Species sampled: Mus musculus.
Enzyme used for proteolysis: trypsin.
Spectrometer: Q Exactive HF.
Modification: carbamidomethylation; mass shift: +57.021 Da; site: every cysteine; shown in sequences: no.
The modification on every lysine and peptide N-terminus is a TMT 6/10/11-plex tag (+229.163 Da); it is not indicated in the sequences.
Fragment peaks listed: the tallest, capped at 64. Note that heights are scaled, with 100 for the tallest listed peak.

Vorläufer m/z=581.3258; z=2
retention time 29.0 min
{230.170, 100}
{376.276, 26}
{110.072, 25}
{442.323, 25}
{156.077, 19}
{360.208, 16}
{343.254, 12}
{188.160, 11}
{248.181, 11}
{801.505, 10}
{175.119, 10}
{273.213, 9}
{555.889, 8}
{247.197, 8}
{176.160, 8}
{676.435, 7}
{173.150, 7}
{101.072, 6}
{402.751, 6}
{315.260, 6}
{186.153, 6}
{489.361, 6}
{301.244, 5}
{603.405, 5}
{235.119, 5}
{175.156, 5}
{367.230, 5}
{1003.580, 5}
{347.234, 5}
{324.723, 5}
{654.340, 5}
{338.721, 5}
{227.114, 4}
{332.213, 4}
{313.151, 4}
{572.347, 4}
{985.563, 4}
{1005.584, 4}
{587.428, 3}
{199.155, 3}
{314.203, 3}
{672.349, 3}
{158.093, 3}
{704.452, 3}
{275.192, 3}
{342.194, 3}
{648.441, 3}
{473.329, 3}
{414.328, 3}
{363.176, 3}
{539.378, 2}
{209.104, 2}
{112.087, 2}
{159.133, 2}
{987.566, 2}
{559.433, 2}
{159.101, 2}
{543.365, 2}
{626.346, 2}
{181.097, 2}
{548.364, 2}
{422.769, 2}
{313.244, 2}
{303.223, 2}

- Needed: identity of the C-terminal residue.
  The residue is histidine (H).

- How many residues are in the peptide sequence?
  Peptide length = 8 residues.

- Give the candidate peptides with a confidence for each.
  LVPHQMAH
Probability: 99%
Not ruled out: -

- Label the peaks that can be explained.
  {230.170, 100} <tag ion>
{376.276, 26} <unassigned>
{110.072, 25} <imm H>
{442.323, 25} <b2>
{156.077, 19} <y1>
{360.208, 16} <unassigned>
{343.254, 12} <b1>
{188.160, 11} <unassigned>
{248.181, 11} <unassigned>
{801.505, 10} <unassigned>
{175.119, 10} <unassigned>
{273.213, 9} <unassigned>
{555.889, 8} <unassigned>
{247.197, 8} <unassigned>
{176.160, 8} <unassigned>
{676.435, 7} <b4>
{173.150, 7} <unassigned>
{101.072, 6} <imm Q>
{402.751, 6} <b5++>
{315.260, 6} <a1>
{186.153, 6} <unassigned>
{489.361, 6} <unassigned>
{301.244, 5} <unassigned>
{603.405, 5} <unassigned>
{235.119, 5} <unassigned>
{175.156, 5} <unassigned>
{367.230, 5} <unassigned>
{1003.580, 5} <unassigned>
{347.234, 5} <unassigned>
{324.723, 5} <unassigned>
{654.340, 5} <unassigned>
{338.721, 5} <b4++>
{227.114, 4} <y2>
{332.213, 4} <unassigned>
{313.151, 4} <unassigned>
{572.347, 4} <unassigned>
{985.563, 4} <unassigned>
{1005.584, 4} <unassigned>
{587.428, 3} <unassigned>
{199.155, 3} <unassigned>
{314.203, 3} <unassigned>
{672.349, 3} <unassigned>
{158.093, 3} <unassigned>
{704.452, 3} <unassigned>
{275.192, 3} <unassigned>
{342.194, 3} <unassigned>
{648.441, 3} <a4>
{473.329, 3} <unassigned>
{414.328, 3} <a2>
{363.176, 3} <int. PHQ>
{539.378, 2} <b3>
{209.104, 2} <y2-H2O>
{112.087, 2} <unassigned>
{159.133, 2} <unassigned>
{987.566, 2} <unassigned>
{559.433, 2} <unassigned>
{159.101, 2} <unassigned>
{543.365, 2} <unassigned>
{626.346, 2} <unassigned>
{181.097, 2} <unassigned>
{548.364, 2} <unassigned>
{422.769, 2} <unassigned>
{313.244, 2} <unassigned>
{303.223, 2} <unassigned>

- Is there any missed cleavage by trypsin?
  No site was missed.

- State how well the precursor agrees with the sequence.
  Expected m/z 581.3236; deviation +3.7 ppm.